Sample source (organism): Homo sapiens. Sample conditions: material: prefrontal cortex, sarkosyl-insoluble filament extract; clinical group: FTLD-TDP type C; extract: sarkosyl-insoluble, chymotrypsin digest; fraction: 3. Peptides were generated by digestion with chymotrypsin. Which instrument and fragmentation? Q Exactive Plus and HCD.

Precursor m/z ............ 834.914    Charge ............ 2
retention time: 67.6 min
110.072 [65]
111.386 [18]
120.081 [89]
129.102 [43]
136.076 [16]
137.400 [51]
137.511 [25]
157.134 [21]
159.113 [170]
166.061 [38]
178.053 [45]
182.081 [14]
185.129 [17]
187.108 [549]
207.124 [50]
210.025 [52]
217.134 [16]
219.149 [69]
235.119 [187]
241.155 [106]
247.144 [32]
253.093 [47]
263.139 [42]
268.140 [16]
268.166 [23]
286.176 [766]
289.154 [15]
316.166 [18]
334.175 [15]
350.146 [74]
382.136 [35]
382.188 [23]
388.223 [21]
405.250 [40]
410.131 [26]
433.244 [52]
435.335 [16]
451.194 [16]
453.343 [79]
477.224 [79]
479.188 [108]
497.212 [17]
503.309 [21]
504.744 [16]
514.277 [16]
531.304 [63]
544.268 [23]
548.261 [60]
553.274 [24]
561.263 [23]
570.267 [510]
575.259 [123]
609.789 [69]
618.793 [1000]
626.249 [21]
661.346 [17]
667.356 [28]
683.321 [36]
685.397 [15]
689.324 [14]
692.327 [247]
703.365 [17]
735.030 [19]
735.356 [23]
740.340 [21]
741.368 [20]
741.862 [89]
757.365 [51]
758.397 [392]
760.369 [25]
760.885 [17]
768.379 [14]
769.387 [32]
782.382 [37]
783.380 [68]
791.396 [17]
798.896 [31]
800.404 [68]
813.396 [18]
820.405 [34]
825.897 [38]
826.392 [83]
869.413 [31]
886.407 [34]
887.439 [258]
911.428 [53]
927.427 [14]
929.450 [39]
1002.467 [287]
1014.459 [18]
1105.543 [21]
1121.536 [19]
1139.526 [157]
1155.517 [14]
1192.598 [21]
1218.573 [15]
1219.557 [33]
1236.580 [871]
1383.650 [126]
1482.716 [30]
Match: SVVFPHDEPLAGRNM, probability 99%
Intensity explained: 81%
Protein: Sarcosine dehydrogenase, mitochondrial (SARDH, Q9UL12)
Protein's organism: Homo sapiens
Observed mass: 1667.813 Da
Residues the ladder does not order: G12-R13, N14-M15
Explained peaks:
618.793,y(11)(2+)
1236.580,y(11)
286.176,b(3)
187.108,b(2)
570.267,y(10)(2+)
758.397,y(7)
1002.467,y(9)
887.439,y(8)
692.327,y(12)(2+)
235.119,internal PH
159.113,a(2)
1139.526,y(10)
1383.650,y(12)
479.188,internal PHDE
741.862,y(13)(2+)
120.081,imm(F)
826.392,precursor-17(2+)
477.224,y(4)
350.146,internal PHD
219.149,internal VF-28
609.789,y(11)-18(2+)
110.072,imm(H)
548.261,y(5)
911.428,b(8)
433.244,b(4)
207.124,internal PH-28
253.093,internal HD
405.250,a(4)
782.382,b(7)
683.321,y(12)-18(2+)
382.136,internal HDE
1219.557,y(11)-17
247.144,internal VF
1482.716,y(13)
667.356,b(6)
561.263,y(10)-18(2+)
268.166,b(3)-18
382.188,internal FPH
157.134,internal LA-28
1192.598,b(11)
741.368,y(7)-17
661.346,y(6)
185.129,internal LA
497.212,internal FPHD
703.365,b(13)(2+)
791.396,y(14)(2+)
504.744,b(9)(2+)
1218.573,y(11)-18
689.324,internal PHDEPL